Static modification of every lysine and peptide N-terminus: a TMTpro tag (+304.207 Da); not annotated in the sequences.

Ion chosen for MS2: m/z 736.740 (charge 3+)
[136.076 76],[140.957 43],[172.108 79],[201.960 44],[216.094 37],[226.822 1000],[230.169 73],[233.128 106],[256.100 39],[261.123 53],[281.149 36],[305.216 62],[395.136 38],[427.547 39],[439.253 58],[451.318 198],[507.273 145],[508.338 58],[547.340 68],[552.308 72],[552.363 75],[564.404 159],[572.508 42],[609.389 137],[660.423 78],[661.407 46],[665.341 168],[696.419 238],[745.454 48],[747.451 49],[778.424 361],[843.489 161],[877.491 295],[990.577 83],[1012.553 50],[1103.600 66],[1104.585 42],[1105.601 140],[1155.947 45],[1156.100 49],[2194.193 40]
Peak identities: 451.318 is y1 +K, 552.363 is y2 +T, 609.389 is y3 +G, 696.419 is y4 +S, 843.489 is y5 +F, 1103.600 is y7 +PY, 552.308 is y7^2+, 507.273 is b2 +SN[Deamidated], 665.341 is b4 +TG, 778.424 is b5 +L, 877.491 is b6 +V, 990.577 is b7 +I, 1105.601 is b8 +D, 233.128 is PY-28 internal, 261.123 is PY internal, 136.076 is immonium Y, 305.216 is cleaved tag
First choice: SN[Deamidated]TGLVIDPYFSGTK (98%)
Modified residues: deamidation on N2; Molecular formula: C88[13C]14H160N18[15N]4O31; Theoretical neutral mass: 2207.1971 Da; Backbone bonds with an ion: 11 of 14; Observed mass: 2207.198 Da

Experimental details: Peptides were generated by digestion with trypsin. Spectrometer: Orbitrap Fusion Lumos.